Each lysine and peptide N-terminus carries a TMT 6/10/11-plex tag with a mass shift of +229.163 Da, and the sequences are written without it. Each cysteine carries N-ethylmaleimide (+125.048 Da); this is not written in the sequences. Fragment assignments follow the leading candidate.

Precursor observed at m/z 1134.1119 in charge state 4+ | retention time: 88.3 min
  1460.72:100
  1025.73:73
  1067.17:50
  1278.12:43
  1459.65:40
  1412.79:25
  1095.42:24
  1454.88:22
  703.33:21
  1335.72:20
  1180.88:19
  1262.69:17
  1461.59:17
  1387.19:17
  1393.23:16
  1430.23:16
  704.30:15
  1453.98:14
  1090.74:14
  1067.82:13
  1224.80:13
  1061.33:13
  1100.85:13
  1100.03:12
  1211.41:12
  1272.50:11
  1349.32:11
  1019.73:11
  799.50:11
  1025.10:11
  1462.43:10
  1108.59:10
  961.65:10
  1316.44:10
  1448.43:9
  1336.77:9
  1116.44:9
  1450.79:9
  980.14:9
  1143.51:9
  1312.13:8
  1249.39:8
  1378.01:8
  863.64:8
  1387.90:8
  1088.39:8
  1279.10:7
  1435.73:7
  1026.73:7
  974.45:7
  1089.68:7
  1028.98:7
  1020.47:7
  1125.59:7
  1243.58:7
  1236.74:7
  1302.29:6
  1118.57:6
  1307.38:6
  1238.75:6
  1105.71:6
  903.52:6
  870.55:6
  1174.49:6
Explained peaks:
y5 863.64
y7 +NM 1108.59
y8 +Q 1236.74
y9 +V 1335.72
y10 +D 1450.79
y18++ 1412.79
y27+++ 1278.12
b4 703.33
b6 +SL 903.52
b7 +A 974.45
b8 +N 1088.39
b11 +EQD 1460.72
b12++ +H 799.50
b19++ 1307.38
b22+++ +LKD 1067.17
b25+++ +VQN 1180.88
b29+++ 1349.32
y13++ or y20+++ 1025.73
y9 iso1 1336.77
b11 iso1 1461.59
Peptide matches:
* QTEDSLANEQDHLASKEEELKDVQNMNFLLK (confident, 99%)
Modified residues: only the fixed ones
Molecular formula: C185[13C]16H326N46[15N]4O65S
Monoisotopic mass: 4532.3880 Da
Intensity explained: 48%
Backbone bonds with an ion: 15 of 30
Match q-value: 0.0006
Protein match: Kinectin (Ktn1, Q61595)
Neutral mass: 4532.418 Da
Order not fixed by the main ion series: Q1-D4, S5-L6, E9-D11, A14-E19, L20-K21, N27-L29, L30-K31

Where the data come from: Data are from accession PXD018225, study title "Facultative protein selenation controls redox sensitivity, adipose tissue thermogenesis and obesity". The sample comes from Mus musculus. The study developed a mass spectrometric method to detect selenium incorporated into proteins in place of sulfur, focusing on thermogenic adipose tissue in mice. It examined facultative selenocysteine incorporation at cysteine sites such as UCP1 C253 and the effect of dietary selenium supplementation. Proteolysis: trypsin. For these measurements the instrument was LTQ Orbitrap Velos and fragmentation was done by CID. Fragment masses are of low resolution, good to about 0.5 m/z.